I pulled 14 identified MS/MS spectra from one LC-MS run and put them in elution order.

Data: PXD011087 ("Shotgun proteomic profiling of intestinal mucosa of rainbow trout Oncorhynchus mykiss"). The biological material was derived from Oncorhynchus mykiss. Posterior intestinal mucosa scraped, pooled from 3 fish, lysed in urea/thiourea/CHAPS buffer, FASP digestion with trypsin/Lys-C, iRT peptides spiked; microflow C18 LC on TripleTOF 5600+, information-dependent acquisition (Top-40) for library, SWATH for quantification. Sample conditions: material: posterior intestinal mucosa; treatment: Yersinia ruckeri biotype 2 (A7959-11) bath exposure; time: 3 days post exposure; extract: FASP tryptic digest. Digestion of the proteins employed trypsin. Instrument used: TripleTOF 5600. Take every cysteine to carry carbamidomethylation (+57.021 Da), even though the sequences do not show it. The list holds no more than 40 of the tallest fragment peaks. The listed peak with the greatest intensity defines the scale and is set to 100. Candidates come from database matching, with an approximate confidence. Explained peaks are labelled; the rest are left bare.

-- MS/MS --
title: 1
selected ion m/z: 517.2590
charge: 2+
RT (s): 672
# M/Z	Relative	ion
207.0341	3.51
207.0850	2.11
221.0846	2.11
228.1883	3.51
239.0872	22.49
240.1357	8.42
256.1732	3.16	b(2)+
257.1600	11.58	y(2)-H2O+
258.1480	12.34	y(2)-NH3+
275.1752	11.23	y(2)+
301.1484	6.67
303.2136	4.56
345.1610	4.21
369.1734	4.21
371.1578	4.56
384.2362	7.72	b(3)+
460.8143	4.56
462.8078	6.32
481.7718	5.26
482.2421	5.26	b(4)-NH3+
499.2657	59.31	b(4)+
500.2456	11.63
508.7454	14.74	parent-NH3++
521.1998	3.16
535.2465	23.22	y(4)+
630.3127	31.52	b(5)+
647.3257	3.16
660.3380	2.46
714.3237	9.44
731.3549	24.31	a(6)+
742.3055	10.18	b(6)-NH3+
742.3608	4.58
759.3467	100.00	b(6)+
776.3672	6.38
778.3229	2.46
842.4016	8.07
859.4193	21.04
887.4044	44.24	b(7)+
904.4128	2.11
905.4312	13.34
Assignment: RVQDMEQK [0.99]
Mods: none
Chemical formula: C41H72N14O15S
Bond coverage: 6 of 7

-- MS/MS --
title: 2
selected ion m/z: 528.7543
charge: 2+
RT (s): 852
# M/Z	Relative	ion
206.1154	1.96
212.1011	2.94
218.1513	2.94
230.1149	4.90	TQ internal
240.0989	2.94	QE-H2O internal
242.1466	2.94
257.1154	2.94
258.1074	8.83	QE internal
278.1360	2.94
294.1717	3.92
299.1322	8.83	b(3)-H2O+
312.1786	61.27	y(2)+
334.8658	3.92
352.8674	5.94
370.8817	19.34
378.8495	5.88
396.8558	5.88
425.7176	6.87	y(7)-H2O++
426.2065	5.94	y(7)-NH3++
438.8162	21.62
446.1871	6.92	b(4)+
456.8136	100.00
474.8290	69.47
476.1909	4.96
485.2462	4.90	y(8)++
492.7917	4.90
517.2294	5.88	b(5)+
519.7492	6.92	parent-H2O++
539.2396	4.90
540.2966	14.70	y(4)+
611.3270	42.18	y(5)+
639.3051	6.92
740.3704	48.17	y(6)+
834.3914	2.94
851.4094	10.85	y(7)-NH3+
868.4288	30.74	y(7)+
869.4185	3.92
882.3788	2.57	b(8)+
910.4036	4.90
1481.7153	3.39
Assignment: STQEALDHR [0.99]
Mods: none
Chemical formula: C42H69N15O17
Bond coverage: 7 of 8

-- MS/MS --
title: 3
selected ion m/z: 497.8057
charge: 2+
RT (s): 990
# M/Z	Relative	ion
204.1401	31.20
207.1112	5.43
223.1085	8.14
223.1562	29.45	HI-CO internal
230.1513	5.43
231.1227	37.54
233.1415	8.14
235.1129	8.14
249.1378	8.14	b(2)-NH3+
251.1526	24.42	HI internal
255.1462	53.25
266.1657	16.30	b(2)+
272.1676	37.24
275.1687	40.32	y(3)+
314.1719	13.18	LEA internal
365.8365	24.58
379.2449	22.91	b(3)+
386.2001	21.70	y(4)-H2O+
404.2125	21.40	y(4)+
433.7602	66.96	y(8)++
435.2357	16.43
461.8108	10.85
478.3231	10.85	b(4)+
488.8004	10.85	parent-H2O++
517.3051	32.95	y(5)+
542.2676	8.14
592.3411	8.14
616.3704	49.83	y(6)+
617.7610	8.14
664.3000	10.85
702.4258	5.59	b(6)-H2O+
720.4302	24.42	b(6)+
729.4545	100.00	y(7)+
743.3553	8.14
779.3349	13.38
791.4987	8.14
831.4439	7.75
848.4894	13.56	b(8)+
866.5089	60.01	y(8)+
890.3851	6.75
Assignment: KHIVLEAGK [0.99]
Mods: none
Chemical formula: C45H79N13O12
Bond coverage: 7 of 8

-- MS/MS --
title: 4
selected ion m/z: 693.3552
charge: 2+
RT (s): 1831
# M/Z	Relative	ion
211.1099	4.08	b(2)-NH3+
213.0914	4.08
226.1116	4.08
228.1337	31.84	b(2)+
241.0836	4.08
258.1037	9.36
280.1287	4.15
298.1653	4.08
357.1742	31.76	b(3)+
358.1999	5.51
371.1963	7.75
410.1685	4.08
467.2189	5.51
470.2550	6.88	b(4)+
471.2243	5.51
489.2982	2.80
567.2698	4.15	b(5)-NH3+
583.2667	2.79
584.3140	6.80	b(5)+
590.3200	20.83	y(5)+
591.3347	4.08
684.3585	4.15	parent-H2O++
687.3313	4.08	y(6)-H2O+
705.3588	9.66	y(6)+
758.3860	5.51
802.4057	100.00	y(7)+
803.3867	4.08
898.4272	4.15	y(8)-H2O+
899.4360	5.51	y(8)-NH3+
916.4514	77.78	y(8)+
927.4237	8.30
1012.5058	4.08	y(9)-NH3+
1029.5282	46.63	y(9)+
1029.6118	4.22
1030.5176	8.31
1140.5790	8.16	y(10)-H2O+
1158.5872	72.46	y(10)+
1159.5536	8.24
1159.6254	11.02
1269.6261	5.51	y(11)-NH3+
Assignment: VQEINPDTNTVR [0.99]
Mods: none
Chemical formula: C57H96N18O22
Bond coverage: 6 of 11

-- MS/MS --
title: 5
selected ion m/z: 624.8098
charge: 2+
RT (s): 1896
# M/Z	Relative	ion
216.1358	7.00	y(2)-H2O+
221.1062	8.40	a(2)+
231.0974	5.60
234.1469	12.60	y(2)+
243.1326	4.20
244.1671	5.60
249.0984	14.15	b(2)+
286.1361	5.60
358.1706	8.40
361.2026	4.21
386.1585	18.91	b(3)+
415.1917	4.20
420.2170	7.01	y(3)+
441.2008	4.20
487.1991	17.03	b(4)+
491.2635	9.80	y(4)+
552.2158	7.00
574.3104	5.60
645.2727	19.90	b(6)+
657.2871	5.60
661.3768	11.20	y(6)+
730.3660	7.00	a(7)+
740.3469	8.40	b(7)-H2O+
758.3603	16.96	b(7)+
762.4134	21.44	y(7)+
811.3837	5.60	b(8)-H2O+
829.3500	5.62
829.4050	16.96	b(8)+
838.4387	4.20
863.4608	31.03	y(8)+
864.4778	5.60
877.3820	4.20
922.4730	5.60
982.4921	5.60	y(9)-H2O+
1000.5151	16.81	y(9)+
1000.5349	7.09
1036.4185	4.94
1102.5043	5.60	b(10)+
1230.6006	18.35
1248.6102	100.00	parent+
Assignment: (-17.03)-QHHTTGLAWSK [0.99]
Mods: cyclisation to pyroglutamate on the N-terminus
Chemical formula: C56H81N17O16
Bond coverage: 9 of 10

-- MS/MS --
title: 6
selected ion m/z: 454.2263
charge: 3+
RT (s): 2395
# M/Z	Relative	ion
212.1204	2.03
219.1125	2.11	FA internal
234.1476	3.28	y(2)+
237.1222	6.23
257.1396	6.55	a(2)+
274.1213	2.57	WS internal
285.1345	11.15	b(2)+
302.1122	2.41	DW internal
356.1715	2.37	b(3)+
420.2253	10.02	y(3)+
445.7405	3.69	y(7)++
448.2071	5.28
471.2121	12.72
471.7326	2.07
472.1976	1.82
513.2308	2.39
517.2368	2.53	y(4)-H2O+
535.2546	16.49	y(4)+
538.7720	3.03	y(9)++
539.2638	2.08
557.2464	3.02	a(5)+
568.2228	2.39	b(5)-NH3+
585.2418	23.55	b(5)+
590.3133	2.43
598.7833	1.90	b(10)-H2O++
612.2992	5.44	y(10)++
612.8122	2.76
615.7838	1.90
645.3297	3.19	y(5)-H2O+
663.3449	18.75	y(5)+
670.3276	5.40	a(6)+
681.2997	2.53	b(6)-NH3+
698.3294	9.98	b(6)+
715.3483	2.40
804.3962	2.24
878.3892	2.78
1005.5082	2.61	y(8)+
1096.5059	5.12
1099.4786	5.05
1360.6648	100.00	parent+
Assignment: HFADNIKDWSK [0.99]
Mods: none
Chemical formula: C62H89N17O18
Bond coverage: 9 of 10

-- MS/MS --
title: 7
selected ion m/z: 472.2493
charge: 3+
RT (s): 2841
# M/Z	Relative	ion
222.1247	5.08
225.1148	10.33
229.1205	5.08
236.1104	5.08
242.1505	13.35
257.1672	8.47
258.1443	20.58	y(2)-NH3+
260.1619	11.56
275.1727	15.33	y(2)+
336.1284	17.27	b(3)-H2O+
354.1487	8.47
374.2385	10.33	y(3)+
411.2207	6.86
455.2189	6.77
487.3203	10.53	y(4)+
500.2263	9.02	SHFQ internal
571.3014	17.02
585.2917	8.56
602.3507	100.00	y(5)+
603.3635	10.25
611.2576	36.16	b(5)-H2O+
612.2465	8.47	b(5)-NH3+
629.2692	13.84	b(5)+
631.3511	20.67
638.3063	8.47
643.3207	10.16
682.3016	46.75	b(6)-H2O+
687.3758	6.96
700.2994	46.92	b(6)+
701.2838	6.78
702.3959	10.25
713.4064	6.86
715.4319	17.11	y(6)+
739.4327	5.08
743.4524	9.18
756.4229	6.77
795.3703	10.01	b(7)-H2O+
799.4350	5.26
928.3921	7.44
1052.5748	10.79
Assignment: ESHFQAIDLVQK [0.99]
Mods: none
Chemical formula: C63H99N17O20
Bond coverage: 6 of 11

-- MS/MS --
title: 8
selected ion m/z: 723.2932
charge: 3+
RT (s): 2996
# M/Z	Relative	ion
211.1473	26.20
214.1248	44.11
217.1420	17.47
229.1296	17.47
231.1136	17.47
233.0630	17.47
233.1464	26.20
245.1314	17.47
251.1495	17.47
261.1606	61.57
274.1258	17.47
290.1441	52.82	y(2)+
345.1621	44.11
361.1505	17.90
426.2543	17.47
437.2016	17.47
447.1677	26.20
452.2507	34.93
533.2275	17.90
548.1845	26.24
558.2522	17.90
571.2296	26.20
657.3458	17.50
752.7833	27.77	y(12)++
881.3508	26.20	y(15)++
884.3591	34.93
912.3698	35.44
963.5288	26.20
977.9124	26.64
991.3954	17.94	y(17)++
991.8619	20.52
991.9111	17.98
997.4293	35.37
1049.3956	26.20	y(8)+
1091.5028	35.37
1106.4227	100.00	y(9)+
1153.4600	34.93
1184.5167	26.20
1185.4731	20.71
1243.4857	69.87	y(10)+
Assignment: WGYGSICTHGGYYTCDDR [0.90]
Mods: only the fixed ones
Chemical formula: C93H126N26O31S2
Bond coverage: 7 of 17

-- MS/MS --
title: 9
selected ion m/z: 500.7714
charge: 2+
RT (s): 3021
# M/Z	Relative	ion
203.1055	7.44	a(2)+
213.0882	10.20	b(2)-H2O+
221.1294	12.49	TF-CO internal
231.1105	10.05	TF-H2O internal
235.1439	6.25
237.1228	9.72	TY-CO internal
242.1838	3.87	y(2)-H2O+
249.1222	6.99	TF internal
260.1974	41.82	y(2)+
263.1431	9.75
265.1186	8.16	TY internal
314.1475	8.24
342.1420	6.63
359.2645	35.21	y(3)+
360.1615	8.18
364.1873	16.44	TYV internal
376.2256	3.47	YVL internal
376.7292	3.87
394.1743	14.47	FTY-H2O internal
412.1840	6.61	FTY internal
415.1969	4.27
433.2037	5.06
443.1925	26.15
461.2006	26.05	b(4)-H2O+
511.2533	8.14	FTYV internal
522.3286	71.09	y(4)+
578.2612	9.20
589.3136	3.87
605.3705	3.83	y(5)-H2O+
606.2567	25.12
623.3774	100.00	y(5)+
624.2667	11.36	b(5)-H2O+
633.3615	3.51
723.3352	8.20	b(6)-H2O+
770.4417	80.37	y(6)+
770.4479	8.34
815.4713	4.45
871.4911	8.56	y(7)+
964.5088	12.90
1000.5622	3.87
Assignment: ETFTYVLK [0.99]
Mods: none
Chemical formula: C48H73N9O14
Bond coverage: 6 of 7

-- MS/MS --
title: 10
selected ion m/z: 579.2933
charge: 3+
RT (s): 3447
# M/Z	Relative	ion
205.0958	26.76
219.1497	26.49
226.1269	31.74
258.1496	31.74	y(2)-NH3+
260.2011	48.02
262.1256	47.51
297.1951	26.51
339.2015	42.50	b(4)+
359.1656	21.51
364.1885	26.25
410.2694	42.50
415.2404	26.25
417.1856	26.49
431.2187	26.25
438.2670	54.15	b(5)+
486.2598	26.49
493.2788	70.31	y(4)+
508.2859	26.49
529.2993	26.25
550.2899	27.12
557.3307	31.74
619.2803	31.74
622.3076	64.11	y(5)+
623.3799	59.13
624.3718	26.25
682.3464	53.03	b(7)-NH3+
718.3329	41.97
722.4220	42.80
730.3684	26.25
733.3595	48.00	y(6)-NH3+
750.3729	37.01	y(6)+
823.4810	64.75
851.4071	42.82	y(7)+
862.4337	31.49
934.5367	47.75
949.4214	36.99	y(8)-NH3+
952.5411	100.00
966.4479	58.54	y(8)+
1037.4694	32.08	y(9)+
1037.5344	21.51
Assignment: LGPAVFNADTQEAFQK [0.90]
Mods: none
Chemical formula: C78H118N20O25
Bond coverage: 8 of 15

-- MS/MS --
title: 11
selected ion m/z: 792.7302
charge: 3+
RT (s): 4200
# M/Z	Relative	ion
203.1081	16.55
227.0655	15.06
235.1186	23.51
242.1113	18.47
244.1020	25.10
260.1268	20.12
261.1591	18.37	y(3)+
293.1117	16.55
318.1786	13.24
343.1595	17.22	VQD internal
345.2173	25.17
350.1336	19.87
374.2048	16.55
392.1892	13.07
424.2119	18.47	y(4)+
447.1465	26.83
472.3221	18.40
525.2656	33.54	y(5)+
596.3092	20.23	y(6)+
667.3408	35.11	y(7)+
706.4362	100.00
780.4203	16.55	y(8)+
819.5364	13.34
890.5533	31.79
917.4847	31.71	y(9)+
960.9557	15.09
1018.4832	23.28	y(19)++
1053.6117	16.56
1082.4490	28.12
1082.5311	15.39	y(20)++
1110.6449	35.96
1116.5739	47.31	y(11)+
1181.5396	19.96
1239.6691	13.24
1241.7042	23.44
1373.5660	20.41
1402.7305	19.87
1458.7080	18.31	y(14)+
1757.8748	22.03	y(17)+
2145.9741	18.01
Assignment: LVQDYGLENEVAQHLAATYGGK [0.99]
Mods: none
Chemical formula: C105H162N28O35
Bond coverage: 12 of 21

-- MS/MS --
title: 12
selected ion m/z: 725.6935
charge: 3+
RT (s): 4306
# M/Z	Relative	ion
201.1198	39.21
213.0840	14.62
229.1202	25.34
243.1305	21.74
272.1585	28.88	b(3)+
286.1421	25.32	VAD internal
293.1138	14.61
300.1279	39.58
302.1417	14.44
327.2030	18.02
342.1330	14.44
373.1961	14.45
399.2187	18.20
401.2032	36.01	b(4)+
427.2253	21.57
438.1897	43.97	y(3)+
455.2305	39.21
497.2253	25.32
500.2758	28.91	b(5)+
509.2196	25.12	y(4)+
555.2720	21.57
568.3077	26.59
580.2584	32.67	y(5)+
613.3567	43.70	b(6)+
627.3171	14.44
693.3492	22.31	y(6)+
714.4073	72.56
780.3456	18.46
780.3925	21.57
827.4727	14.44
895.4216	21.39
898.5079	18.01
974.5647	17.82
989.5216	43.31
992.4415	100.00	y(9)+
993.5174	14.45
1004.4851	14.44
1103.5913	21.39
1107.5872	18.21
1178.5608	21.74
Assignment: TAVEVIVADVGEPDSLAAMCK [0.90]
Mods: only the fixed ones
Chemical formula: C92H155N23O33S2
Bond coverage: 9 of 20

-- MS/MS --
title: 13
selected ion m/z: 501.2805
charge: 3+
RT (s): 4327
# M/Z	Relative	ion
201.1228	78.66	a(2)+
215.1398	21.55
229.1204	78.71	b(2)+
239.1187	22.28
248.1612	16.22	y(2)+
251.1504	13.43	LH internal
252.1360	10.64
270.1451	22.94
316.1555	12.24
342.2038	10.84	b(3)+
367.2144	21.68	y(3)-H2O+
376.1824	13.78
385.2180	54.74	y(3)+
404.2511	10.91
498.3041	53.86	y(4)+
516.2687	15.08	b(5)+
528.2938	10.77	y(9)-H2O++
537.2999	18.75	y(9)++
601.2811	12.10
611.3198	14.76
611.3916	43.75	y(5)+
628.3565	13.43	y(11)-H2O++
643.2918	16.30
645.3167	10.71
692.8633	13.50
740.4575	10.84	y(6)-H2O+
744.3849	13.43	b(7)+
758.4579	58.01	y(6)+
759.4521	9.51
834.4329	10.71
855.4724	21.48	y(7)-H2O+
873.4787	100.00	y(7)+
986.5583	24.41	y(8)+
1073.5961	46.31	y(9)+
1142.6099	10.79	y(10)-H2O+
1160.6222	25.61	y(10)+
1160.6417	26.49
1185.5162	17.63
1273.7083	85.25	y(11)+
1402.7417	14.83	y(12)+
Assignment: VELSSLDFLLHTK [0.99]
Mods: none
Chemical formula: C69H112N16O21
Bond coverage: 11 of 12

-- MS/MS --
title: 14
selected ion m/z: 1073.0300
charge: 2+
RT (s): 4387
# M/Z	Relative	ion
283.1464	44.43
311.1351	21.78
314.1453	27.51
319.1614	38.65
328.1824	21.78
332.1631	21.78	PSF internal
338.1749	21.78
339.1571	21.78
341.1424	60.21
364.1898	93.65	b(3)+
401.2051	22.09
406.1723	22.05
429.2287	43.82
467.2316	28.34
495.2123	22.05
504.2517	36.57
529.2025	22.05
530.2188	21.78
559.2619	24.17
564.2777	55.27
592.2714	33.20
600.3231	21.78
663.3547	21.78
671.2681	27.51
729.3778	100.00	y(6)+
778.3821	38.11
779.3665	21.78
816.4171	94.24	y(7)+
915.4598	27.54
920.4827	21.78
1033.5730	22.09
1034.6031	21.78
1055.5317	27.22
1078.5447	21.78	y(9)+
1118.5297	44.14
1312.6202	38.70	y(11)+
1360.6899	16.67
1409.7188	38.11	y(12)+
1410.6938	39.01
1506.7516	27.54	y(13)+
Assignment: SIYFQPPSFYVSPQDLEK [0.90]
Mods: none
Chemical formula: C102H145N21O30
Bond coverage: 7 of 17